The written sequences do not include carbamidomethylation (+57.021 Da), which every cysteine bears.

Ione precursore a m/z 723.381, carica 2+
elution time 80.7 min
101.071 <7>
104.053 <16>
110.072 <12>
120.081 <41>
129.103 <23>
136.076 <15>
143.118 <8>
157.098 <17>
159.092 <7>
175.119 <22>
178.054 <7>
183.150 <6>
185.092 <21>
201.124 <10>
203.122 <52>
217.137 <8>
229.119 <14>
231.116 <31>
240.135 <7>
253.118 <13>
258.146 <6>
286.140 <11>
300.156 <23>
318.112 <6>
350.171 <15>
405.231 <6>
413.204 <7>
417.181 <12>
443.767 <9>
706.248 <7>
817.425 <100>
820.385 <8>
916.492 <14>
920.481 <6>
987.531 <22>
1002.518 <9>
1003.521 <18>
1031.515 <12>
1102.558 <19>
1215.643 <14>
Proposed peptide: MVIDAVPSVEMVR (firm)
Modified residues: none
Molecular formula: C62H108N16O19S2
Calculated monoisotopic mass: 1444.7418 Da
Matched intensity: 60%
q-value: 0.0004
Measured neutral mass: 1444.747 Da
Stretches of unproven order: M1-V2, P7-E10, M11-V12
Marked peaks: y1 (175.12) | y3 (405.23) | y7 (817.43) | y8 (916.49) | y9 (987.53) | y10 (1102.56) | y11 (1215.64) | b2 (231.12) | a2 (203.12) | internal-PS-CO (157.10) | internal-PS (185.09) | internal-ID-CO (201.12) | internal-ID (229.12) | internal-DAV (286.14) | internal-IDA (300.16) | internal-PSVE (413.20) | imm M (104.05)

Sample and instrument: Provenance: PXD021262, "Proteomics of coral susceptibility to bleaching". Sample conditions: organism: Montipora capitata; material: coral tissue and skeletal matrix. Digestion of the proteins employed trypsin. Run on Q Exactive, fragmented with HCD.